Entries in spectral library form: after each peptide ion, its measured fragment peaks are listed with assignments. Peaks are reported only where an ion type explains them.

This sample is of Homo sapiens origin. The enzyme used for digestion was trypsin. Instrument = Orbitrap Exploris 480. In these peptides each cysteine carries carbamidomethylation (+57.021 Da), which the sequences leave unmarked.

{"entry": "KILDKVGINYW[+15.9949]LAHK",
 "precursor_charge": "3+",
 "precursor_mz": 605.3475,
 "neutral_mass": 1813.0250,
 "mz_array": [101.1075, 110.0712, 129.1021, 130.0865, 136.0755, 147.1127, 266.1609, 284.1721, 355.2086, 357.2147, 456.2836, 468.2949, 670.3659, 843.4753, 947.4741, 1117.5741, 1216.6492],
 "intensity_array": [49, 396, 1000, 76, 119, 121, 59, 89, 62, 43, 53, 39, 53, 48, 80, 127, 66],
 "label": ["a1", "H immonium", "y1-H2O", "y1-NH3", "Y immonium", "y1", "y2-H2O", "y2", "y3", "int. LDK", "int. LDKV", "y4", "y5", "y14(2+)", "y7", "y9", "y10"]}
How sure: 90%